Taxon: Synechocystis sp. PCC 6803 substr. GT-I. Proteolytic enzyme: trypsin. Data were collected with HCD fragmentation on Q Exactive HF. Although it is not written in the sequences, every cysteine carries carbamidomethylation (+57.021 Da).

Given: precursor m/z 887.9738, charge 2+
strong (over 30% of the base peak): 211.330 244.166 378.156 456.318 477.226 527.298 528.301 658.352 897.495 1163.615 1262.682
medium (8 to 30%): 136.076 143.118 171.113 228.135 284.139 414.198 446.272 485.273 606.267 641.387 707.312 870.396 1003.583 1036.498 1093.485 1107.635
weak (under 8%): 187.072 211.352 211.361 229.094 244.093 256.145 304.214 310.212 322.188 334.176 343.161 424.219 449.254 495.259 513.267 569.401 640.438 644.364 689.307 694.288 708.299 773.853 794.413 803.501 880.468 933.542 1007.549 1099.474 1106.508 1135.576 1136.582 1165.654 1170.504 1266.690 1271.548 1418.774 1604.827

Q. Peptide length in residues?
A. 17 residues long.

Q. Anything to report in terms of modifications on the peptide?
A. None to report.

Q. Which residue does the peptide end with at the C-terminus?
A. The residue is lysine (K).

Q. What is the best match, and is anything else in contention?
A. AVGEGVVCAEYALPLVK
Confidence: near certain

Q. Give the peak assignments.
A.
456.32  y4
1262.68  y11
1163.62  y10
1003.58  y9
143.12  a2
414.20  b5
228.14  b3
171.11  b2
136.08  imm. Y
485.27  a6
343.16  int(VGEG)
569.40  y5
244.09  int(GEG)
513.27  b6
1604.83  y15
1418.77  y13
803.50  y7
495.26  b6-H2O
794.41  y15-NH3++
640.44  y6
310.21  int(PLV)

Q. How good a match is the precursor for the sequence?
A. m/z (calc) = 887.9740; error = -0.3 ppm.

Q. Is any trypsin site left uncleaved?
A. No missed cleavages.

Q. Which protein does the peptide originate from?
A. Ribosomal RNA small subunit methyltransferase G (rsmG, Q55787), residues 171 to 187.

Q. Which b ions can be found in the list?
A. b2, b3, b5 and b6.